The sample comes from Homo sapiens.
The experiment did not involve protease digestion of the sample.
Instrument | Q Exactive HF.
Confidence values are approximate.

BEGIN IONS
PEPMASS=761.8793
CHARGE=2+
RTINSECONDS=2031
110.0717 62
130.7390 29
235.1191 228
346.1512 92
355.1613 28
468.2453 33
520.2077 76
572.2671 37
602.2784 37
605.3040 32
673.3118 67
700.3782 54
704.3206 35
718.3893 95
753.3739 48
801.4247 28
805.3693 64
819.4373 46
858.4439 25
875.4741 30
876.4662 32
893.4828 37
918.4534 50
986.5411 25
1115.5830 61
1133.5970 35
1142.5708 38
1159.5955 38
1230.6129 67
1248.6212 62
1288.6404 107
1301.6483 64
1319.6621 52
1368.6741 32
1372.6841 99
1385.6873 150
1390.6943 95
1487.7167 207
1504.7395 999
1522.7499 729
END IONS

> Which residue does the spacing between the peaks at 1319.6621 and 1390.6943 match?
The distance between the peaks is 71.0322, which fits the residue mass of alanine (A), 71.0371.

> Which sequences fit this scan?
  HPEQLITGKEDAAN, firm

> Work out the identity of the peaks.
immonium H: 110.0717
b2: 235.1191
b3-18: 346.1512
PEQ internal: 355.1613
PEQL internal: 468.2453
b5: 605.3040
b6-18: 700.3782
y7: 704.3206
b6: 718.3893
b7-18: 801.4247
y8: 805.3693
b7: 819.4373
b8-18: 858.4439
b8: 876.4662
y9: 918.4534
b9-18: 986.5411
b10-18: 1115.5830
b10: 1133.5970
y11-17: 1142.5708
y11: 1159.5955
b11-18: 1230.6129
b11: 1248.6212
y12: 1288.6404
b12-18: 1301.6483
b12: 1319.6621
y13-17: 1368.6741
b13-18: 1372.6841
y13: 1385.6873
b13: 1390.6943
precursor: 1522.7499

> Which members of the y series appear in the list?
y7, y8, y9, y11, y12 and y13.

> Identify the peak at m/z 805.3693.
The identity of the m/z 805.3693 peak is y8: the last 8 residues (TGKEDAAN), charge 1+.

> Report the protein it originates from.
Tubulin alpha-1A chain (TUBA1A, Q71U36), residues 88 to 101 (other genes whose proteins hold it: 6).

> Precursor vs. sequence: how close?
The mass error is +1.1 ppm, as the calculated m/z is 761.8784.